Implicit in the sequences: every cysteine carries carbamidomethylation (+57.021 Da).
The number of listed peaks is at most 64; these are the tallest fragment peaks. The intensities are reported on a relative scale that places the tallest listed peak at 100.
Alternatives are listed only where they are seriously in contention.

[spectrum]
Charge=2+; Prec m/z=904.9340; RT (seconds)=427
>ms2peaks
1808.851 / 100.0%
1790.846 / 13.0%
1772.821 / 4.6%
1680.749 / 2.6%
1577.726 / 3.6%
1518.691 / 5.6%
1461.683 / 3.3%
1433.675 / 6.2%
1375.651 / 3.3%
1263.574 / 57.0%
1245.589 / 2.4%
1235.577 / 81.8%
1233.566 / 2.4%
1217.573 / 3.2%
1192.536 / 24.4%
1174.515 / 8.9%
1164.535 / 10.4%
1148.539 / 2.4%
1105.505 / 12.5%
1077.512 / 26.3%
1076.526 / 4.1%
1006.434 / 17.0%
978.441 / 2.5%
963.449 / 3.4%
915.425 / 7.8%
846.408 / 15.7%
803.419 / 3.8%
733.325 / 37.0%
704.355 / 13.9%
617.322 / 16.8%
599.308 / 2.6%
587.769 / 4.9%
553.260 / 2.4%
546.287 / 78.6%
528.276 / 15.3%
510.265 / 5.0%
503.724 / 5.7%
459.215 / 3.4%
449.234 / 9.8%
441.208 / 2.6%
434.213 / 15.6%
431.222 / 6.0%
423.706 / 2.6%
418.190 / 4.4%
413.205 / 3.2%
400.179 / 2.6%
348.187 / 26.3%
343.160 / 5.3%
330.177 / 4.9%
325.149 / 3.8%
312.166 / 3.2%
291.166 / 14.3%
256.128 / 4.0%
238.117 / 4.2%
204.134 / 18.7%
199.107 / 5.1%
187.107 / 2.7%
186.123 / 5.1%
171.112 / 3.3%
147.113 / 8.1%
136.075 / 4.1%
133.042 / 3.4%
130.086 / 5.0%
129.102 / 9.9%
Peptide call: GGYRPSDLCVSAPTGSGK (99%)
Intensity explained: 92% | Order taken from the database: G1-R4, P5-D7
Peaks accounted for: 129.102 y1-H2O+ | 130.086 y1-NH3+ | 133.042 immonium C(cam) | 136.075 immonium Y | 147.113 y1+ | 171.112 int(PT-CO) | 186.123 y2-H2O+ | 187.107 y2-NH3+ | 199.107 int(PT) | 204.134 y2+ | 238.117 int(SAP-H2O) | 256.128 int(SAP) | 291.166 y3+ | 330.177 y4-H2O+ | 343.160 int(PTGS) | 348.187 y4+ | 400.179 int(PTGSG) | 413.205 int(PSDL) | 431.222 y5-H2O+ | 434.213 b4+ | 449.234 y5+ | 503.724 b9++ | 528.276 y6-H2O+ | 546.287 y6+ | 553.260 b10++ | 587.769 b11-H2O++ | 599.308 y7-H2O+ | 617.322 y7+ | 704.355 y8+ | 733.325 b7+ | 803.419 y9+ | 846.408 b8+ | 963.449 y10+ | 978.441 a9+ | 1006.434 b9+ | 1076.526 y11+ | 1077.512 a10+ | 1105.505 b10+ | 1164.535 a11+ | 1174.515 b11-H2O+ | 1192.536 b11+ | 1235.577 a12+ | 1263.574 b12+ | 1375.651 y14+ | 1433.675 a14+ | 1461.683 b14+ | 1518.691 b15+ | 1808.851 parent+

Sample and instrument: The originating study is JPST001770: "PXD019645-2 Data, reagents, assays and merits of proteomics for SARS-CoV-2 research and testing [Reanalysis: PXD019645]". enzyme=trypsin. The measurements were made on Orbitrap Fusion Lumos.